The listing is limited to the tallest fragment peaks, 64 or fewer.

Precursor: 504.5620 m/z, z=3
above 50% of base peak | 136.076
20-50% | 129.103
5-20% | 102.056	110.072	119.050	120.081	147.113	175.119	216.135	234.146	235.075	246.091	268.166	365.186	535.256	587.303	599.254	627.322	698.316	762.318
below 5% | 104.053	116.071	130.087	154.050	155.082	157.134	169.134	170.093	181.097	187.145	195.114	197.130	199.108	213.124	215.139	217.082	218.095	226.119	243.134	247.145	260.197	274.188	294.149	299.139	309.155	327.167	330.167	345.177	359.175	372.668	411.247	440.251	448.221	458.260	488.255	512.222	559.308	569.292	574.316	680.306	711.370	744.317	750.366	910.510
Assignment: KSELEYYSM[+15.9949]MSK (95%)
PTMs: oxidation on M9
Elemental formula: C65H102N14O23S2
Theoretical neutral mass: 1510.6684 Da
Mass error: -2.8 ppm
Bond coverage: 10 of 11
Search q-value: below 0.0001
Protein's organism: Neurospora crassa
Observed mass: 1510.664 Da
Order not fixed by the main ion series: K1-S2
Peak labels: 147.113 [y1] | 234.146 [y2] | 365.186 [y3] | 512.222 [y4] | 599.254 [y5] | 762.318 [y6] | 216.135 [b2] | 345.177 [b3] | 458.260 [b4] | 587.303 [b5] | 750.366 [b6] | 129.103 [y1-18] | 130.087 [y1-17] | 448.221 [y4-64] | 535.256 [y5-64] | 698.316 [y6-64] | 199.108 [b2-17] | 327.167 [b3-18] | 440.251 [b4-18] | 569.292 [b5-18] | 559.308 [a5] | 215.139 [internal-EL-28] | 217.082 [internal-SE] | 235.075 [internal-SM[+15.9949]] | 243.134 [internal-EL] | 330.167 [internal-SEL] | 102.056 [imm(E)] | 104.053 [imm(M)] | 136.076 [imm(Y)]

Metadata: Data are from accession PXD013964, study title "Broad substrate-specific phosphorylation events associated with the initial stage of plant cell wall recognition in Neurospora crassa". Source organism: Neurospora crassa. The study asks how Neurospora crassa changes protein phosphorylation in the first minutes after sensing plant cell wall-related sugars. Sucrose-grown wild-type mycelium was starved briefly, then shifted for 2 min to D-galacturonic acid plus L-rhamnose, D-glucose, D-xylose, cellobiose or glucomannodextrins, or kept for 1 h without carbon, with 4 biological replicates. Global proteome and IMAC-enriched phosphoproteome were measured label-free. Protease used: trypsin. Acquired on Q Exactive.